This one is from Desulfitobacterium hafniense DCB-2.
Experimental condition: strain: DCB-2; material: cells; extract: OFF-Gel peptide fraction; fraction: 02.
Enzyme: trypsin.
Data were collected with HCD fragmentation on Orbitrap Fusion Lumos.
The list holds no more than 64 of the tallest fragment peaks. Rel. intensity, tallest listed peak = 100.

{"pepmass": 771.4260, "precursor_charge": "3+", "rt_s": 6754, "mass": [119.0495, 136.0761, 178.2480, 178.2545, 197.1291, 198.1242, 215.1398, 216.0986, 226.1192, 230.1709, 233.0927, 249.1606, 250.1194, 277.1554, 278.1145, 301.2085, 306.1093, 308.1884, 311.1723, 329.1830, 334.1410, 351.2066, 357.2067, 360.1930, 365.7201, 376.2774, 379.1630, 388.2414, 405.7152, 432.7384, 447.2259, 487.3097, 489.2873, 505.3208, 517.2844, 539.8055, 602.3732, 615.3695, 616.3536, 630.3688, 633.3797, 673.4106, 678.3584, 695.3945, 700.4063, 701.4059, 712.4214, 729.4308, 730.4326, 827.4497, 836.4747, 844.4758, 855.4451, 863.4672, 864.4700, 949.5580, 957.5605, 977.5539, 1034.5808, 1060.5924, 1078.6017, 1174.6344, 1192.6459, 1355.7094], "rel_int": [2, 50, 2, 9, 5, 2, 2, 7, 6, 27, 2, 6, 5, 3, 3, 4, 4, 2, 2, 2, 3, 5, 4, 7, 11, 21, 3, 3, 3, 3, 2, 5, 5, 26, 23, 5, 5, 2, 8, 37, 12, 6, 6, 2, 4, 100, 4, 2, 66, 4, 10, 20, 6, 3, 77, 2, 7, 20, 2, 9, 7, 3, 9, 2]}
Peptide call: [+229.1629]-ASELAYLTNYLNPQEK[+229.1629]
Confidence: 99%
Theoretical neutral mass: 2311.2466 Da | Precursor mass error: +4.2 ppm | Intensity explained: 90% | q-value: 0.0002 | Protein match: DEAD/DEAH box helicase domain protein (Dhaf_3073, B8G035) | Location: 270-285 | Precursor neutral mass: 2311.256 Da | Order not shown by the fragments: none
Fragment annotation: 701.4059 = b5; 864.4700 = b6; 730.4326 = y4; 136.0761 = imm(Y); 630.3688 = b4; 230.1709 = tag ion; 505.3208 = y2; 517.2844 = b3; 376.2774 = y1; 844.4758 = y5; 977.5539 = b7; 633.3797 = y3; 365.7201 = y4++; 836.4747 = a6; 1192.6459 = b9; 1060.5924 = b8-H2O; 616.3536 = y3-NH3; 216.0986 = int. TN; 957.5605 = y6; 1078.6017 = b8; 249.1606 = int. YL-CO; 226.1192 = int. PQ; 673.4106 = a5; 487.3097 = y2-H2O; 489.2873 = a3; 250.1194 = int. NY-CO; 602.3732 = a4; 197.1291 = int. LT-H2O; 301.2085 = b1; 357.2067 = y4-NH3++; 712.4214 = y4-H2O; 827.4497 = y5-NH3; 277.1554 = int. YL; 388.2414 = b2; 379.1630 = int. TNY; 1174.6344 = b9-H2O; 278.1145 = int. NY; 949.5580 = a7; 308.1884 = y3-H2O++; 1355.7094 = b10; 329.1830 = int. LTN; 615.3695 = y3-H2O; 311.1723 = int. LTN-H2O; 198.1242 = int. PQ-CO; 215.1398 = int. LT